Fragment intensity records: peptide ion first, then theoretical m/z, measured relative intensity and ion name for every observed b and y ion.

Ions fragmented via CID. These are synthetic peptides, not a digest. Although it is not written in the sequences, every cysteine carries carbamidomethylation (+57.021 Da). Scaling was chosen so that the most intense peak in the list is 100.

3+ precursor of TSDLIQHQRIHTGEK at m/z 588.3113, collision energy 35
mass=167.092, height=1 [y3++]; mass=189.087, height=4 [b2]; mass=276.155, height=1 [y2]; mass=286.145, height=7 [y5++]; mass=304.114, height=11 [b3]; mass=333.177, height=1 [y3]; mass=398.203, height=2 [b7++]; mass=417.198, height=8 [b4];
mass=420.738, height=3 [y7++]; mass=434.225, height=3 [y4]; mass=462.233, height=1 [b8++]; mass=484.767, height=17 [y8++]; mass=530.282, height=6 [b5]; mass=540.283, height=12 [b9++]; mass=553.297, height=19 [y9++]; mass=571.283, height=19 [y5];
mass=596.825, height=1 [b10++]; mass=617.326, height=36 [y10++]; mass=658.341, height=2 [b6]; mass=665.355, height=8 [b11++]; mass=673.868, height=50 [y11++]; mass=684.367, height=3 [y6]; mass=715.879, height=4 [b12++]; mass=730.410, height=38 [y12++];
mass=744.389, height=6 [b13++]; mass=787.924, height=100 [y13++]; mass=795.400, height=9 [b7]; mass=808.911, height=40 [b14++]; mass=831.440, height=22 [y14++]; mass=840.469, height=1 [y7]; mass=923.458, height=1 [b8]; mass=968.527, height=1 [y8];
mass=1079.559, height=1 [b9]; mass=1105.586, height=1 [y9]; mass=1192.643, height=1 [b10]

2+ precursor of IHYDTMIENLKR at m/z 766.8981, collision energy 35
mass=251.150, height=24 [b2]; mass=303.214, height=3 [y2]; mass=381.168, height=1 [b6++]; mass=414.214, height=17 [b3]; mass=416.298, height=5 [y3]; mass=437.710, height=1 [b7++]; mass=452.258, height=1 [y7++]; mass=502.781, height=1 [y8++];
mass=529.241, height=15 [b4]; mass=530.341, height=16 [y4]; mass=559.253, height=1 [b9++]; mass=560.295, height=1 [y9++]; mass=630.288, height=6 [b5]; mass=641.827, height=14 [y10++]; mass=659.383, height=18 [y5]; mass=710.356, height=72 [y11++];
mass=761.329, height=2 [b6]; mass=772.468, height=7 [y6]; mass=874.413, height=11 [b7]; mass=903.508, height=18 [y7]; mass=1003.455, height=10 [b8]; mass=1004.556, height=32 [y8]; mass=1117.498, height=3 [b9]; mass=1119.583, height=38 [y9];
mass=1230.582, height=7 [b10]; mass=1282.646, height=100 [y10]; mass=1358.677, height=12 [b11]; mass=1419.705, height=1 [y11]

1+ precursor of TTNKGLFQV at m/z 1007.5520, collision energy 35
mass=317.146, height=1 [b3]; mass=393.213, height=3 [y3]; mass=445.241, height=12 [b4]; mass=502.262, height=10 [b5]; mass=506.297, height=1 [y4]; mass=563.319, height=3 [y5]; mass=615.346, height=64 [b6]; mass=691.414, height=38 [y6];
mass=762.414, height=100 [b7]; mass=805.457, height=41 [y7]; mass=890.473, height=86 [b8]; mass=906.504, height=4 [y8]

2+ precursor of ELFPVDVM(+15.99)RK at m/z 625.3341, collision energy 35
mass=243.134, height=18 [b2]; mass=303.214, height=2 [y2]; mass=332.676, height=2 [y5++]; mass=382.210, height=1 [y6++]; mass=390.202, height=8 [b3]; mass=430.737, height=65 [y7++]; mass=450.249, height=6 [y3]; mass=487.255, height=3 [b4];
mass=504.271, height=58 [y8++]; mass=549.318, height=38 [y4]; mass=552.281, height=3 [b9++]; mass=560.813, height=21 [y9++]; mass=586.324, height=4 [b5]; mass=664.345, height=19 [y5]; mass=701.350, height=9 [b6]; mass=763.413, height=5 [y6];
mass=800.419, height=2 [b7]; mass=860.466, height=100 [y7]; mass=947.454, height=1 [b8]; mass=1007.534, height=10 [y8]; mass=1103.555, height=4 [b9]; mass=1120.618, height=1 [y9]

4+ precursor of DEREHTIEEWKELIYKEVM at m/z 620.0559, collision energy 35
mass=201.093, height=3 [b3++]; mass=223.098, height=1 [b5+++]; mass=245.077, height=1 [b2]; mass=249.127, height=3 [y2]; mass=256.781, height=1 [b6+++]; mass=334.143, height=4 [b5++]; mass=335.167, height=1 [y5++]; mass=378.169, height=1 [y3];
mass=380.504, height=1 [b9+++]; mass=384.667, height=9 [b6++]; mass=384.883, height=9 [y9+++]; mass=401.178, height=1 [b3]; mass=441.209, height=6 [b7++]; mass=448.252, height=1 [y7++]; mass=485.228, height=4 [b11+++]; mass=489.923, height=3 [y11+++];
mass=505.731, height=12 [b8++]; mass=506.264, height=9 [y4]; mass=512.773, height=4 [y8++]; mass=528.243, height=9 [b12+++]; mass=530.221, height=17 [b4]; mass=532.937, height=16 [y12+++]; mass=565.937, height=17 [b13+++]; mass=570.252, height=35 [b9++];
mass=570.632, height=35 [y13+++]; mass=603.632, height=13 [b14+++]; mass=604.315, height=64 [y14+++]; mass=650.001, height=4 [y15+++]; mass=657.986, height=6 [b15+++]; mass=663.291, height=12 [b10++]; mass=667.279, height=9 [b5]; mass=669.328, height=59 [y5];
mass=693.015, height=3 [y16+++]; mass=700.685, height=6 [b16+++]; mass=727.339, height=17 [b11++]; mass=734.381, height=8 [y11++]; mass=743.699, height=16 [b17+++]; mass=745.049, height=6 [y17+++]; mass=768.327, height=6 [b6]; mass=776.722, height=33 [b18+++];
mass=782.412, height=20 [y6]; mass=791.860, height=7 [b12++]; mass=798.903, height=100 [y12++]; mass=848.402, height=12 [b13++]; mass=855.445, height=24 [y13++]; mass=881.411, height=5 [b7]; mass=895.496, height=12 [y7]; mass=904.944, height=4 [b14++];
mass=905.968, height=7 [y14++]; mass=974.498, height=1 [y15++]; mass=986.476, height=8 [b15++]; mass=1010.454, height=4 [b8]; mass=1024.538, height=5 [y8]; mass=1050.523, height=1 [b16++]; mass=1115.045, height=1 [b17++]; mass=1139.496, height=2 [b9];
mass=1152.633, height=1 [y9]; mass=1164.579, height=1 [b18++]; mass=1325.576, height=1 [b10]; mass=1338.713, height=1 [y10]; mass=1582.713, height=1 [b12]

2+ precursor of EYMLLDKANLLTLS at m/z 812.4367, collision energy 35
mass=293.113, height=2 [b2]; mass=320.182, height=10 [y3]; mass=424.154, height=7 [b3]; mass=430.266, height=1 [y8++]; mass=433.266, height=17 [y4]; mass=447.225, height=1 [b7++]; mass=482.744, height=1 [b8++]; mass=537.238, height=9 [b4];
mass=544.322, height=1 [y10++]; mass=546.350, height=6 [y5]; mass=596.308, height=12 [b10++]; mass=650.322, height=16 [b5]; mass=652.850, height=23 [b11++]; mass=660.393, height=5 [y6]; mass=666.384, height=1 [y12++]; mass=703.373, height=100 [b12++];
mass=731.430, height=3 [y7]; mass=759.915, height=51 [b13++]; mass=765.349, height=11 [b6]; mass=859.525, height=5 [y8]; mass=893.444, height=13 [b7]; mass=964.481, height=16 [b8]; mass=974.552, height=18 [y9]; mass=1078.524, height=17 [b9];
mass=1087.636, height=11 [y10]; mass=1191.608, height=49 [b10]; mass=1200.720, height=5 [y11]; mass=1304.692, height=63 [b11]; mass=1331.760, height=2 [y12]; mass=1405.740, height=20 [b12]; mass=1518.824, height=1 [b13]

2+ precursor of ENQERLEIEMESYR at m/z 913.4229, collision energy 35
mass=338.182, height=3 [y2]; mass=372.151, height=1 [b3]; mass=425.214, height=25 [y3]; mass=450.215, height=1 [b7++]; mass=464.216, height=1 [y7++]; mass=501.194, height=1 [b4]; mass=506.757, height=1 [b8++]; mass=554.257, height=5 [y4];
mass=571.278, height=2 [b9++]; mass=585.279, height=1 [y9++]; mass=636.798, height=1 [b10++]; mass=657.295, height=8 [b5]; mass=663.330, height=37 [y10++]; mass=685.297, height=44 [y5]; mass=701.319, height=1 [b11++]; mass=727.851, height=4 [y11++];
mass=744.835, height=2 [b12++]; mass=770.379, height=5 [b6]; mass=791.880, height=5 [y12++]; mass=814.340, height=21 [y6]; mass=826.367, height=1 [b13++]; mass=848.902, height=100 [y13++]; mass=899.422, height=23 [b7]; mass=927.424, height=34 [y7];
mass=1012.506, height=10 [b8]; mass=1056.467, height=20 [y8]; mass=1141.548, height=32 [b9]; mass=1169.551, height=27 [y9]; mass=1272.589, height=9 [b10]; mass=1325.652, height=1 [y10]; mass=1401.631, height=25 [b11]; mass=1488.663, height=4 [b12];
mass=1582.753, height=1 [y12]; mass=1651.727, height=7 [b13]

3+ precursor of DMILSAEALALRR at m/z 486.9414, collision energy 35
mass=166.114, height=4 [y2++]; mass=175.119, height=2 [y1]; mass=247.075, height=29 [b2]; mass=258.174, height=1 [y4++]; mass=331.220, height=1 [y2]; mass=350.235, height=2 [y6++]; mass=360.159, height=16 [b3]; mass=414.756, height=2 [y7++];
mass=444.304, height=3 [y3]; mass=450.275, height=6 [y8++]; mass=473.243, height=9 [b4]; mass=493.791, height=18 [y9++]; mass=515.341, height=1 [y4]; mass=550.333, height=77 [y10++]; mass=560.275, height=1 [b5]; mass=606.875, height=100 [y11++];
mass=628.425, height=1 [y5]; mass=642.853, height=1 [b12++]; mass=672.395, height=2 [y12++]; mass=699.462, height=1 [y6]; mass=760.355, height=1 [b7]; mass=828.505, height=1 [y7]; mass=831.392, height=1 [b8]; mass=944.476, height=1 [b9];
mass=986.574, height=1 [y9]

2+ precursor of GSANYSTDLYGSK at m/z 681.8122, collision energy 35
mass=216.098, height=1 [b3]; mass=234.145, height=1 [y2]; mass=291.166, height=13 [y3]; mass=330.141, height=5 [b4]; mass=435.714, height=1 [y8++]; mass=454.230, height=17 [y4]; mass=493.204, height=25 [b5]; mass=517.245, height=1 [y9++];
mass=567.314, height=8 [y5]; mass=574.267, height=9 [y10++]; mass=580.236, height=4 [b6]; mass=609.786, height=15 [y11++]; mass=653.302, height=1 [y12++]; mass=783.388, height=30 [y7]; mass=796.311, height=3 [b8]; mass=870.420, height=100 [y8];
mass=909.395, height=5 [b9]; mass=1033.484, height=29 [y9]; mass=1072.458, height=11 [b10]; mass=1129.480, height=2 [b11]; mass=1147.527, height=11 [y10]; mass=1216.512, height=2 [b12]; mass=1218.564, height=1 [y11]

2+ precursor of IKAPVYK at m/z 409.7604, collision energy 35
mass=147.113, height=4 [y1]; mass=242.186, height=18 [b2]; mass=255.176, height=1 [b5++]; mass=289.171, height=1 [y5++]; mass=310.176, height=3 [y2]; mass=313.223, height=6 [b3]; mass=336.708, height=1 [b6++]; mass=353.218, height=23 [y6++];
mass=506.297, height=14 [y4]; mass=509.345, height=1 [b5]; mass=577.334, height=100 [y5]; mass=672.408, height=6 [b6]; mass=705.429, height=9 [y6]